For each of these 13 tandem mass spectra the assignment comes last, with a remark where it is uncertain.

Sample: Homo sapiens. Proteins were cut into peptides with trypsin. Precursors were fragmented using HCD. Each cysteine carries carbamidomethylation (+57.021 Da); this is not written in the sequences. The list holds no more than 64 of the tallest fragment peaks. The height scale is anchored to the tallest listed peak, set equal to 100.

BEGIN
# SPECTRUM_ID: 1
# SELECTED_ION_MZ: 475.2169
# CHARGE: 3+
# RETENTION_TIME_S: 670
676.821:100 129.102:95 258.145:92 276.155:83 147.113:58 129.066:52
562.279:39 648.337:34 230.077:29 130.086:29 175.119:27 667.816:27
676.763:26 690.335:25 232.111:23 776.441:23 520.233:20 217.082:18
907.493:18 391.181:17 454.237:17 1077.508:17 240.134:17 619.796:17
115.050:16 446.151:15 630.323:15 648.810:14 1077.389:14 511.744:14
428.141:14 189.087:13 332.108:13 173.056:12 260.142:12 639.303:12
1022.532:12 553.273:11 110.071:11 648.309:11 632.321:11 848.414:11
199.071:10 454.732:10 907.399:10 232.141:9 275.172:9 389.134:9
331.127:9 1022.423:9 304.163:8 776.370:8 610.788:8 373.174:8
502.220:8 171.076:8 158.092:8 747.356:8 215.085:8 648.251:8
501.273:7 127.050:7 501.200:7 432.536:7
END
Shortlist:
  AGGN(+0.98)TDMKKEDEK, almost certain
Calculated monoisotopic mass: 1422.6297 Da
Identified fragments: 147.113 [y1] | 276.155 [y2] | 391.181 [y3] | 520.233 [y4] | 454.237 [y7 2+] | 511.744 [y8 2+] | 129.066 [b2] | 129.102 [y1-H2O] | 130.086 [y1-NH3] | 258.145 [y2-H2O] | 373.174 [y3-H2O] | 502.220 [y4-H2O] | 158.092 [a3] | 230.077 [int(GGN(+0.98))] | 331.127 [int(GGN(+0.98)T)] | 332.108 [int(N(+0.98)TD)]

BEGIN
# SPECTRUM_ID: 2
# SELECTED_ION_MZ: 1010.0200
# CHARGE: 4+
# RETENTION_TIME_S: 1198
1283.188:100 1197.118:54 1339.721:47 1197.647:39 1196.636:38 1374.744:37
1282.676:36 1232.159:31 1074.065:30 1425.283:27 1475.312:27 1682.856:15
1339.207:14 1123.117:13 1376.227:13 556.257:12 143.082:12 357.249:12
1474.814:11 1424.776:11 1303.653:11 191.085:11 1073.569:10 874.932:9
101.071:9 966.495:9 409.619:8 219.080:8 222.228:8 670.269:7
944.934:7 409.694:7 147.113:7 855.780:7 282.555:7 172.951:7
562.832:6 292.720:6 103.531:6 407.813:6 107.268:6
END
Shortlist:
  SMQGGLVGNDETVALTAFVTIALHHGLAVFQDEGAEPLK selected as M+1, more likely than not
  SMQGGLVGN(+0.98)DETVALTAFVTIALHHGLAVFQDEGAEPLK, less likely
Identified fragments, assuming the first: 147.113 [y1] | 357.249 [y3] | 1303.653 [y12] | 966.495 [y18 2+] | 1073.569 [y20 2+] | 1123.117 [y21 2+] | 1196.636 [y22 2+] | 1232.159 [y23 2+] | 1282.676 [y24 2+] | 1339.207 [y25 2+] | 1374.744 [y26 2+] | 1474.814 [y28 2+] | 219.080 [b2] | 556.257 [b6-H2O] | 191.085 [a2] | 101.071 [immonium Q] | 1074.065 [y20 2+ isotope] | 1283.188 [y24 2+ isotope] | 1475.312 [y28 2+ isotope]

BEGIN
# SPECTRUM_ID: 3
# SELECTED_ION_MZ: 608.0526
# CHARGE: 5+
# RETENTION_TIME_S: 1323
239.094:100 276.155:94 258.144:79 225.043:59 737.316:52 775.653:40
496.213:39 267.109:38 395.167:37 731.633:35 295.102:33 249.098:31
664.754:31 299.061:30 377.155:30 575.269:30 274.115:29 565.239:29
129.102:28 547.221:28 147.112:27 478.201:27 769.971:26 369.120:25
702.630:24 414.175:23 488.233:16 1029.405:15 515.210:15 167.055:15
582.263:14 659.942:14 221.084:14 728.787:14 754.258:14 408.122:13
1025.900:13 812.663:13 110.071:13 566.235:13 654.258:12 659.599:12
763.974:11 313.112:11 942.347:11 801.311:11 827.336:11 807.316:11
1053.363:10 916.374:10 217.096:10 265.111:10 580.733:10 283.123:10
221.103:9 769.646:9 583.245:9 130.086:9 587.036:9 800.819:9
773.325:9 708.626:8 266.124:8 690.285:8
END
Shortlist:
  EHQTSQDSQQHQQQQGMSDHDSPDEK selected as M+1, more likely than not
Identified fragments: 147.112 [y1] | 276.155 [y2] | 488.233 [y4] | 575.269 [y5] | 690.285 [y6] | 827.336 [y7] | 414.175 [y7 2+] | 1029.405 [y9] | 515.210 [y9 2+] | 580.733 [y10 2+] | 737.316 [y19 3+] | 775.653 [y20 3+] | 267.109 [b2] | 395.167 [b3] | 496.213 [b4] | 583.245 [b5] | 129.102 [y1-H2O] | 130.086 [y1-NH3] | 258.144 [y2-H2O] | 664.754 [y12-NH3 2+] | 728.787 [y13-NH3 2+] | 249.098 [b2-H2O] | 377.155 [b3-H2O] | 478.201 [b4-H2O] | 565.239 [b5-H2O] | 283.123 [b5-H2O 2+] | 773.325 [b13-NH3 2+] | 266.124 [int(HQ)] | 110.071 [immonium H]

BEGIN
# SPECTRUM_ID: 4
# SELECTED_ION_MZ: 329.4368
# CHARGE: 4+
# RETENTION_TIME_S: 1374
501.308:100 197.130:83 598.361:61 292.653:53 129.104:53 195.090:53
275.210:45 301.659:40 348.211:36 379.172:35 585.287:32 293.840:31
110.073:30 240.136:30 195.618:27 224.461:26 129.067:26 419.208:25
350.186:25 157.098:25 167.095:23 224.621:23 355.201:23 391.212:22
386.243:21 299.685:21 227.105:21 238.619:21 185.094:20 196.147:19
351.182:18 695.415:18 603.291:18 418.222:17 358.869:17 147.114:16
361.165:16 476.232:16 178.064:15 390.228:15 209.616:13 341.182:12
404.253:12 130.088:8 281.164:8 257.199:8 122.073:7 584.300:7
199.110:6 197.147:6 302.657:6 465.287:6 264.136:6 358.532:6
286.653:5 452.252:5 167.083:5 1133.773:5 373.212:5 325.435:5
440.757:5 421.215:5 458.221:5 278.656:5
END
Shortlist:
  QIGHPSPPPEKK, almost certain
Calculated monoisotopic mass: 1313.7092 Da
Identified fragments: 147.114 [y1] | 275.210 [y2] | 404.253 [y3] | 501.308 [y4] | 598.361 [y5] | 299.685 [y5 2+] | 695.415 [y6] | 348.211 [y6 2+] | 293.840 [y8 3+] | 358.532 [y10 3+] | 129.104 [y1-H2O] | 130.088 [y1-NH3] | 257.199 [y2-H2O] | 386.243 [y3-H2O] | 281.164 [b3-H2O] | 418.222 [b4-H2O] | 419.208 [b4-NH3] | 209.616 [b4-H2O 2+] | 603.291 [b6-NH3] | 301.659 [b6-H2O 2+] | 350.186 [b7-H2O 2+] | 157.098 [int(PS-CO)] | 167.083 [int(PS-H2O)] | 167.095 [int(GH-CO)] | 185.094 [int(PS)] | 195.090 [int(GH)] | 199.110 [int(PE-CO)] | 227.105 [int(PE)] | 355.201 [int(PEK)] | 421.215 [int(PPPE)] | 452.252 [int(PPEK)] | 110.073 [immonium H]

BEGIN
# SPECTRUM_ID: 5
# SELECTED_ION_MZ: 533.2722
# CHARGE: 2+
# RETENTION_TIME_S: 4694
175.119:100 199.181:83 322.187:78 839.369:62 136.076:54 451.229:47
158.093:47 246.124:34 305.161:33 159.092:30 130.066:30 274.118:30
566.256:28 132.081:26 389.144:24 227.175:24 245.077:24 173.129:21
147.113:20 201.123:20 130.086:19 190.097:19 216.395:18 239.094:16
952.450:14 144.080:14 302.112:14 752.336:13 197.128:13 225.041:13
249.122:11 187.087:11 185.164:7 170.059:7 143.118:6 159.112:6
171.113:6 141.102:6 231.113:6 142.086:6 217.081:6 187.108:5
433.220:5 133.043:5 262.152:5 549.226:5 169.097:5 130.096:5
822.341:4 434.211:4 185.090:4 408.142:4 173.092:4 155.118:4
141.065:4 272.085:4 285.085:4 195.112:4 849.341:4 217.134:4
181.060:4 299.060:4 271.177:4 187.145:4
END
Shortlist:
  ILSWDEFR, almost certain
Calculated monoisotopic mass: 1064.5291 Da
Identified fragments: 175.119 [y1] | 322.187 [y2] | 451.229 [y3] | 566.256 [y4] | 752.336 [y5] | 839.369 [y6] | 952.450 [y7] | 227.175 [b2] | 158.093 [y1-NH3] | 305.161 [y2-NH3] | 433.220 [y3-H2O] | 549.226 [y4-NH3] | 822.341 [y6-NH3] | 199.181 [a2] | 173.129 [int(LS-CO)] | 201.123 [int(LS)] | 217.081 [int(DE-CO)] | 245.077 [int(DE)] | 246.124 [int(SW-CO)] | 274.118 [int(SW)] | 302.112 [int(WD)] | 389.144 [int(SWD)] | 159.092 [immonium W]

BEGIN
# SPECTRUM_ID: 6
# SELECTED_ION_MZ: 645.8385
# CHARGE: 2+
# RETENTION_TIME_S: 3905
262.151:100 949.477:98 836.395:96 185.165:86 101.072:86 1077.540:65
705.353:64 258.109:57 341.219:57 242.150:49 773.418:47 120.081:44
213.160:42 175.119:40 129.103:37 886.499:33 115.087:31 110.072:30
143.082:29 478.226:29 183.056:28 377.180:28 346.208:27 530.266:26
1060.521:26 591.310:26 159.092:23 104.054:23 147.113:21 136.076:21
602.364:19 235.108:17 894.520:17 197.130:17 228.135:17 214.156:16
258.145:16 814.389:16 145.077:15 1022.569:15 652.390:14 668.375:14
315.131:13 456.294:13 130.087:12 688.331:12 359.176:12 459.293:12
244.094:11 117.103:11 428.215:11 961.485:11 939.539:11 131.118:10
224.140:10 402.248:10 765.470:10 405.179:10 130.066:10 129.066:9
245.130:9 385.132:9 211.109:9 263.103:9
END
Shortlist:
  VLQLMNLTDSR selected as M+1, highly likely
Calculated monoisotopic mass: 1288.6809 Da
Identified fragments: 175.119 [y1] | 262.151 [y2] | 377.180 [y3] | 478.226 [y4] | 591.310 [y5] | 705.353 [y6] | 836.395 [y7] | 949.477 [y8] | 1077.540 [y9] | 213.160 [b2] | 341.219 [b3] | 688.331 [y6-NH3] | 1060.521 [y9-NH3] | 530.266 [y9-H2O 2+] | 185.165 [a2] | 214.156 [int(LQ-CO)] | 228.135 [int(NL)] | 242.150 [int(LQ)] | 245.130 [int(LM)] | 359.176 [int(LMN)] | 101.072 [immonium Q] | 104.054 [immonium M]

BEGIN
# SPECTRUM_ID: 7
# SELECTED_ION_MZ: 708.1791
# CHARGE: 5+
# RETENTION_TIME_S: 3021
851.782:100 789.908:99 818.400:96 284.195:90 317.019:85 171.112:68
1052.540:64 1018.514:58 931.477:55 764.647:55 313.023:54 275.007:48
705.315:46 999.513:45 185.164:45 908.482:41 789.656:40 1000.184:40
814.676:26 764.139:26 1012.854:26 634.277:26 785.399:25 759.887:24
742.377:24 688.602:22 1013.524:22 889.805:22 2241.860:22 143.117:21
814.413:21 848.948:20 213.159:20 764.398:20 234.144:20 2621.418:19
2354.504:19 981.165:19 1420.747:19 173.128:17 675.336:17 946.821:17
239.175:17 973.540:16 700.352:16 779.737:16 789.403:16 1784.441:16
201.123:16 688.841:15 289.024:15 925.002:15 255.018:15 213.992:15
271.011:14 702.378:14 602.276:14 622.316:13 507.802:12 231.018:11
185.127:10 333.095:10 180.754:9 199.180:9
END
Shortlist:
  VAIVTGGTDGIGYSTAKHLARLGMHVIIAGNNDSK, highly likely
Calculated monoisotopic mass: 3535.8569 Da
Identified fragments: 234.144 [y2] | 634.277 [y6] | 705.315 [y7] | 818.400 [y8] | 931.477 [y9] | 851.782 [y24 3+] | 908.482 [y26 3+] | 946.821 [y27 3+] | 999.513 [y29 3+] | 1018.514 [y30 3+] | 171.112 [b2] | 284.195 [b3] | 1013.524 [y10-NH3] | 143.117 [a2]

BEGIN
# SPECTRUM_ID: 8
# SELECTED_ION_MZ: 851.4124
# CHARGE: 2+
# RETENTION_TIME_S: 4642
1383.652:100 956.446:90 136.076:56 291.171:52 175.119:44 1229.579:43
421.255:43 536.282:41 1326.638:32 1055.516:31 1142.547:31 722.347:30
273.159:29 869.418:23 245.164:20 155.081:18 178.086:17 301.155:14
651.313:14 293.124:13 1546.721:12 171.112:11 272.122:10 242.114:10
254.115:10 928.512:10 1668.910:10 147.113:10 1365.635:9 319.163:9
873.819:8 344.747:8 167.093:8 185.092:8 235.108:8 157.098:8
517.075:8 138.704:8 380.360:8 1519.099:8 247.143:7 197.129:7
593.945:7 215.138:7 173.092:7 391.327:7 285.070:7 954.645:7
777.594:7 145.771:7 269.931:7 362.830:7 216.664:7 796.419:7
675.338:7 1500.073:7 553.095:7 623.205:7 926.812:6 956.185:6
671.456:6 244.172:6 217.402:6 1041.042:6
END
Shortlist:
  (+42.01)-LYGPSSVSFADDFVR, almost certain
Calculated monoisotopic mass: 1700.8046 Da
Identified fragments: 175.119 [y1] | 421.255 [y3] | 536.282 [y4] | 651.313 [y5] | 722.347 [y6] | 869.418 [y7] | 956.446 [y8] | 1055.516 [y9] | 1142.547 [y10] | 1229.579 [y11] | 1326.638 [y12] | 1383.652 [y13] | 1546.721 [y14] | 319.163 [b2] | 1365.635 [y13-H2O] | 301.155 [b2-H2O] | 291.171 [a2] | 155.081 [int(GP)] | 157.098 [int(PS-CO)] | 185.092 [int(PS)] | 235.108 [int(SF)] | 242.114 [int(GPS)] | 247.143 [int(FV)] | 254.115 [int(PSS-H2O)] | 272.122 [int(PSS)] | 136.076 [immonium Y]

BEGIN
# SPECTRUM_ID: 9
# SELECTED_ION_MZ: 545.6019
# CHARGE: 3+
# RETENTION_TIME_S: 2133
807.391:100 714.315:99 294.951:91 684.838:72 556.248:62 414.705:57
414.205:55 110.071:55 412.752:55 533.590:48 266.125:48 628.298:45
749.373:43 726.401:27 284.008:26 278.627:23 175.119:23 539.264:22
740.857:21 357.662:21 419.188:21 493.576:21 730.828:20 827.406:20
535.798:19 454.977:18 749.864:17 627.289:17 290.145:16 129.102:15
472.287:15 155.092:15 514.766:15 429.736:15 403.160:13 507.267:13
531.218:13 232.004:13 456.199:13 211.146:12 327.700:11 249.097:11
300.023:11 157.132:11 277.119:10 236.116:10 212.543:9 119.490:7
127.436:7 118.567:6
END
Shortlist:
  HQLLEADISAHEDR selected as M+1, highly likely
Calculated monoisotopic mass: 1632.7856 Da
Identified fragments: 175.119 [y1] | 290.145 [y2] | 419.188 [y3] | 556.248 [y4] | 278.627 [y4 2+] | 627.289 [y5] | 714.315 [y6] | 357.662 [y6 2+] | 827.406 [y7] | 414.205 [y7 2+] | 628.298 [y11 2+] | 684.838 [y12 2+] | 266.125 [b2] | 807.391 [b7] | 249.097 [b2-NH3] | 539.264 [parent-H2O 3+] | 110.071 [immonium H] | 414.705 [y7 2+ isotope]

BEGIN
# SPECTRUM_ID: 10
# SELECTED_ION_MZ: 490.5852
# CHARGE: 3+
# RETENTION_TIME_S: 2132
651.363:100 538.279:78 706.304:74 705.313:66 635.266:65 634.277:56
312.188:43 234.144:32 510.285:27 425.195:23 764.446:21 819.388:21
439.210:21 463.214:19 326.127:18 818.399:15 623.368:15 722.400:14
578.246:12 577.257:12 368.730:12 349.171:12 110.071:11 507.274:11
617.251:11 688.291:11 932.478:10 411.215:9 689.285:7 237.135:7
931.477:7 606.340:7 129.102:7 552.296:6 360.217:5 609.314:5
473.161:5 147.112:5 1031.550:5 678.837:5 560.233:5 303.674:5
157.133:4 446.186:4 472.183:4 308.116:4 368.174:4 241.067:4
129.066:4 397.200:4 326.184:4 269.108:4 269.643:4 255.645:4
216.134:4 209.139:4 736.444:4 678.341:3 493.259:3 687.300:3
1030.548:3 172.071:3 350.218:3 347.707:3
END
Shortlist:
  LGMHVIIAGNNDSK selected as M+1, more likely than not
  LGMHVIIAGN(+0.98)NDSK, less likely
Identified fragments, assuming the first: 147.112 [y1] | 234.144 [y2] | 349.171 [y3] | 463.214 [y4] | 577.257 [y5] | 634.277 [y6] | 705.313 [y7] | 818.399 [y8] | 931.477 [y9] | 1030.548 [y10] | 678.341 [y13 2+] | 439.210 [b4] | 538.279 [b5] | 269.643 [b5 2+] | 651.363 [b6] | 326.184 [b6 2+] | 764.446 [b7] | 129.102 [y1-H2O] | 216.134 [y2-H2O] | 446.186 [y4-NH3] | 560.233 [y5-NH3] | 617.251 [y6-NH3] | 687.300 [y7-H2O] | 688.291 [y7-NH3] | 411.215 [a4] | 510.285 [a5] | 623.368 [a6] | 129.066 [int(AG)] | 172.071 [int(GN)] | 209.139 [int(HV-CO)] | 237.135 [int(HV)] | 269.108 [int(MH)] | 326.127 [int(GMH)] | 350.218 [int(HVI)] | 368.174 [int(MHV)] | 425.195 [int(GMHV)] | 110.071 [immonium H] | 678.837 [y13 2+ isotope] | 932.478 [y9 isotope] | 1031.550 [y10 isotope]

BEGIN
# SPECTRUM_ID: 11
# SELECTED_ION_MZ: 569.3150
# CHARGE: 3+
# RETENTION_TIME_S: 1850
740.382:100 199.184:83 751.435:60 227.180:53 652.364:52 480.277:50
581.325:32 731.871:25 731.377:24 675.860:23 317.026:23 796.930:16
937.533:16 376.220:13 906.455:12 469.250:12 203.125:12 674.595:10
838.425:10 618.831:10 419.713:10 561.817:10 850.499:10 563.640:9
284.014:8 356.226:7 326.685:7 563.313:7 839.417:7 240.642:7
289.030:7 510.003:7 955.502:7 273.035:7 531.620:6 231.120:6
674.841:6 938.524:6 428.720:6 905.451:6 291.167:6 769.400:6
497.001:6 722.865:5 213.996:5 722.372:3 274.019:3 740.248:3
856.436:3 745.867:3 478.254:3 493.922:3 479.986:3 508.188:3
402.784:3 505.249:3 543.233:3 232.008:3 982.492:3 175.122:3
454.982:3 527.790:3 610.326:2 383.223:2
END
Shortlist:
  IIEIN(+0.98)GQSVVATPHAR, almost certain
Calculated monoisotopic mass: 1704.9159 Da
Identified fragments: 175.122 [y1] | 383.223 [y3] | 480.277 [y4] | 240.642 [y4 2+] | 581.325 [y5] | 291.167 [y5 2+] | 652.364 [y6] | 326.685 [y6 2+] | 751.435 [y7] | 376.220 [y7 2+] | 850.499 [y8] | 937.533 [y9] | 561.817 [y11 2+] | 675.860 [y13 2+] | 740.382 [y14 2+] | 796.930 [y15 2+] | 227.180 [b2] | 356.226 [b3] | 856.436 [b8] | 610.326 [y12-H2O 2+] | 731.377 [y14-H2O 2+] | 731.871 [y14-NH3 2+] | 838.425 [b8-H2O] | 839.417 [b8-NH3] | 199.184 [a2] | 563.313 [parent-H2O 3+] | 563.640 [parent-NH3 3+]

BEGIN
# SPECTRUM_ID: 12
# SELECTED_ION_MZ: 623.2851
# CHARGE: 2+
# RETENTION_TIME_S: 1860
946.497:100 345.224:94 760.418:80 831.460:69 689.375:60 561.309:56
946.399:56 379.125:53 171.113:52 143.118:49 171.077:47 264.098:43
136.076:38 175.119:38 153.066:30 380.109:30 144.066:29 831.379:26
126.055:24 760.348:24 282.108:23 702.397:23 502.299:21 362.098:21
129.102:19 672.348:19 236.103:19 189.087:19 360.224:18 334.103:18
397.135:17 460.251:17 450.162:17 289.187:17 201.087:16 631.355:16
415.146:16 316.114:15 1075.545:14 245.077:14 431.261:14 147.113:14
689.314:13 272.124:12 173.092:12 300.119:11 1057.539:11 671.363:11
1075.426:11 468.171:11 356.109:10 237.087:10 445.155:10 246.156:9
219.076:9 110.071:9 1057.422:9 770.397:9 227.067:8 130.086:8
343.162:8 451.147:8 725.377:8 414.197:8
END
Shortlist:
  (+42.01)-EQDAAQTDGLR, highly likely
Calculated monoisotopic mass: 1244.5633 Da
Identified fragments: 175.119 [y1] | 345.224 [y3] | 460.251 [y4] | 300.119 [b2] | 415.146 [b3] | 282.108 [b2-H2O] | 397.135 [b3-H2O] | 468.171 [b4-H2O] | 144.066 [a1] | 272.124 [a2]

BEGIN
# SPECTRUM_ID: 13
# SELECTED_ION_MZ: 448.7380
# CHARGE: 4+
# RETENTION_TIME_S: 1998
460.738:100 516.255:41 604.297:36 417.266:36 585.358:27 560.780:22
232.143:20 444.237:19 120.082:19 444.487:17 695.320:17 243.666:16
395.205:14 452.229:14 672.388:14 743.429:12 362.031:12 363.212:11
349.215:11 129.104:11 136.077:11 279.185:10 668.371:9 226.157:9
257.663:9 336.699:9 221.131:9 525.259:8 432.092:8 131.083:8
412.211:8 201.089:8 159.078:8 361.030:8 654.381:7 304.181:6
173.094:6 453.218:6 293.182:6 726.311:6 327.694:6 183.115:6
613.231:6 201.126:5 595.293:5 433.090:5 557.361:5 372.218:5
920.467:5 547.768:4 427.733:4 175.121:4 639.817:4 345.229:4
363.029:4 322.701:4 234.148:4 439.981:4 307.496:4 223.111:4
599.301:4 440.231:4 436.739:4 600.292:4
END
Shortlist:
  FRLPASAEPKGNEYGR, almost certain
Calculated monoisotopic mass: 1790.9064 Da
Identified fragments: 175.121 [y1] | 232.143 [y2] | 395.205 [y3] | 695.320 [y6] | 412.211 [y7 2+] | 920.467 [y8] | 460.738 [y8 2+] | 307.496 [y8 3+] | 525.259 [y9 2+] | 560.780 [y10 2+] | 604.297 [y11 2+] | 639.817 [y12 2+] | 304.181 [b2] | 417.266 [b3] | 257.663 [b4 2+] | 585.358 [b5] | 293.182 [b5 2+] | 672.388 [b6] | 336.699 [b6 2+] | 743.429 [b7] | 372.218 [b7 2+] | 436.739 [b8 2+] | 452.229 [y8-NH3 2+] | 516.255 [y9-H2O 2+] | 595.293 [y11-H2O 2+] | 654.381 [b6-H2O] | 327.694 [b6-H2O 2+] | 363.212 [b7-H2O 2+] | 427.733 [b8-H2O 2+] | 557.361 [a5] | 444.237 [parent-H2O 4+] | 444.487 [parent-NH3 4+] | 131.083 [int(AS-CO)] | 159.078 [int(AS)] | 173.094 [int(AE-CO)] | 201.089 [int(AE)] | 226.157 [int(PK)] | 120.082 [immonium F] | 136.077 [immonium Y]